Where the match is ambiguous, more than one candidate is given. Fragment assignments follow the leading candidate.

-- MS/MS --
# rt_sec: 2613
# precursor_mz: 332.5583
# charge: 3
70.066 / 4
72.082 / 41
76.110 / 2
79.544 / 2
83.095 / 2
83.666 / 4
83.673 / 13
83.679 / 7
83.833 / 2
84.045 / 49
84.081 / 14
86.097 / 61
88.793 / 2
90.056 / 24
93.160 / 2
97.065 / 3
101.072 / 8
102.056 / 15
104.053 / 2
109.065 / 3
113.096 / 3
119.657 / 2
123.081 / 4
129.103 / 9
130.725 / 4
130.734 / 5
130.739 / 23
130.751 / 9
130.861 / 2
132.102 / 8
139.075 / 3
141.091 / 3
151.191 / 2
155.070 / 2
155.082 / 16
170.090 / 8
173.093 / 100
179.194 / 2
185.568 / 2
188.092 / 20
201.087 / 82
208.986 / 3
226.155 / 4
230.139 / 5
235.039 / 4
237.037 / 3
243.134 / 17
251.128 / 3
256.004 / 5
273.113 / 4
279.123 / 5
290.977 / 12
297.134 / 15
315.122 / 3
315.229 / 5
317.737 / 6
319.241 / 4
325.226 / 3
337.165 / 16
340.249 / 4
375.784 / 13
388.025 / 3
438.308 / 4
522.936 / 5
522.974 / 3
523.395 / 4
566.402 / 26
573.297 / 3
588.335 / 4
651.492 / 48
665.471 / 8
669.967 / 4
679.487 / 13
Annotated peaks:
90.06  y1 +A
226.16  b2 +KP
566.40  b5 +KVI
679.49  b6 +I
340.25  b6^2+
201.09  y2-NH3
651.49  a6
325.23  internal PKV
438.31  internal PKVI
70.07  imm P
72.08  imm V
84.05  imm Q-NH3
84.08  imm K-NH3
86.10  imm L/I
101.07  imm Q
Peptide call: KPKVIIVQA [0.80]; something else [0.20]
Precursor neutral mass: 994.653 Da

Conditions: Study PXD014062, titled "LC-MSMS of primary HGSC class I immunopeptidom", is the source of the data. The sample comes from Homo sapiens. Survey of the MHC class I immunopeptidome of primary high-grade serous ovarian cancer tumors to find tumor-specific antigens, including those from non-exonic and aberrantly expressed sequences. Each tumor was analysed separately, with some tumors injected twice; there are no treatment or control groups. Conditions of this sample: material: ovarian tumor tissue; clinical group: high-grade serous ovarian carcinoma; extract: MHC class I immunoprecipitated peptides (W6/32). Enzyme field: none; sample not digested. MS instrument: Q Exactive HF.